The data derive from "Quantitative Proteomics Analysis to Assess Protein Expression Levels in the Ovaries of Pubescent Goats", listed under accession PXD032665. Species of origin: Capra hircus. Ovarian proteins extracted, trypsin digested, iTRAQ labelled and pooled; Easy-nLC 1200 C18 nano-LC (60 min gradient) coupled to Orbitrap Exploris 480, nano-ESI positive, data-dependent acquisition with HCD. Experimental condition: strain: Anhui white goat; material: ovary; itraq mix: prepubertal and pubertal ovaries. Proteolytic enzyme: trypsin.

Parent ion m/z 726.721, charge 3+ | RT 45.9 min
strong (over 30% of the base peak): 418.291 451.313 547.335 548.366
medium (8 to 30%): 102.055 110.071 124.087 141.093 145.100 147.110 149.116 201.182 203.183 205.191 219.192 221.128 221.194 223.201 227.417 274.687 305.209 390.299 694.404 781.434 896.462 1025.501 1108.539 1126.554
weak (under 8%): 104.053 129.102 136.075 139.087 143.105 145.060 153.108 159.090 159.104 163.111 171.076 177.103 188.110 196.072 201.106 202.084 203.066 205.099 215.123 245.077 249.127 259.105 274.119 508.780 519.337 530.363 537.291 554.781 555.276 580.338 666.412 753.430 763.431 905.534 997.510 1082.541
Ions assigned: 451.313 = y1 +K(itraq8) | 548.366 = y2 +P | 274.687 = y2^2 | 905.534 = y6 | 418.291 = b1 +(itraq8)-L | 547.335 = b2 +E | 694.404 = b3 +F | 781.434 = b4 +S | 896.462 = b5 +D | 1025.501 = b6 +E | 1126.554 = b7 +T | 763.431 = b4-H2O | 1108.539 = b7-H2O | 390.299 = a1 | 519.337 = a2 | 666.412 = a3 | 997.510 = a6 | 145.060 = int. GS | 203.066 = int. SD | 245.077 = int. DE | 102.055 = imm. E | 305.209 = intact tag
Interpretation: (itraq8)-LEFSDETFGSNVPK(itraq8)
Conf.: very strong
Molecular formula: C84[13C]14H152N22[15N]2O31
Calculated mass: 2177.1466 Da
Cleavages seen: 10 of 13
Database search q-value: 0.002
Order not fixed by the main ion series: G9-V12